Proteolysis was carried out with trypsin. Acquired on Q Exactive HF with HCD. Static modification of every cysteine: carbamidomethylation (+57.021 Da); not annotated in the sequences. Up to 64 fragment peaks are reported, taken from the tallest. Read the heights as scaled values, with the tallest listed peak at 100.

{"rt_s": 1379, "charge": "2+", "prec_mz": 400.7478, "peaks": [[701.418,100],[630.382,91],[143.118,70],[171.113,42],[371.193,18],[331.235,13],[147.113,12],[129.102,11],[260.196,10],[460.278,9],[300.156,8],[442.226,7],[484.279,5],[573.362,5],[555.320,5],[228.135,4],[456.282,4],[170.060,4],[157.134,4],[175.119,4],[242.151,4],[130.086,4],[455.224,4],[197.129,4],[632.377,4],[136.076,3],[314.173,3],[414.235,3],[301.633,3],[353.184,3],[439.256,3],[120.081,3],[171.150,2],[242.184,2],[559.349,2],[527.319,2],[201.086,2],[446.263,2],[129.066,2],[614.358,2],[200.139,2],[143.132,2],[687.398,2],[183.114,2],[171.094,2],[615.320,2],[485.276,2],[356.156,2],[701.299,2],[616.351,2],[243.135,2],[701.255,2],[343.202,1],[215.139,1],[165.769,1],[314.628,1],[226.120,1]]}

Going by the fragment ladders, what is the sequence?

Charge 2+ and m/z 400.7478 put the neutral mass of the precursor at 799.481 Da.

We read the y series from the C-terminus, starting from water plus a proton (19.018):
y1 147.113: +128.095 = K
y2 260.196: +113.083 = L/I
y3 331.235: +71.039 = A
y4 460.278: +129.043 = E
y5 573.362: +113.084 = L/I
y6 630.382: +57.020 = G
y7 701.418: +71.036 = A
Beyond the last y ion, up to the whole peptide (MH+): 99.07 = V

b series | from N-terminus | start H+ (1.007):
b2 171.113: +170.106 = a gap consistent with A + V, or G + L/I
b3 228.135: +57.022 = G

The peptide comes out as VAGLEALK, calculated mass 799.480 Da. Caveat: nothing in these steps tells L from I.

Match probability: 0.99
Fragment assignments:
| m/z | ion |
|---|---|
| 147.113 | y1 |
| 260.196 | y2 |
| 331.235 | y3 |
| 460.278 | y4 |
| 573.362 | y5 |
| 630.382 | y6 |
| 701.418 | y7 |
| 171.113 | b2 |
| 228.135 | b3 |
| 129.102 | y1-18 |
| 130.086 | y1-17 |
| 242.184 | y2-18 |
| 143.118 | a2 |
| 200.139 | a3 |
| 129.066 | AG internal |
| 201.086 | EA internal |
| 215.139 | LE-28 internal |
| 242.151 | AGL internal |
| 243.135 | LE internal |
| 300.156 | GLE internal |
| 314.173 | LEA internal |
| 371.193 | AGLE internal |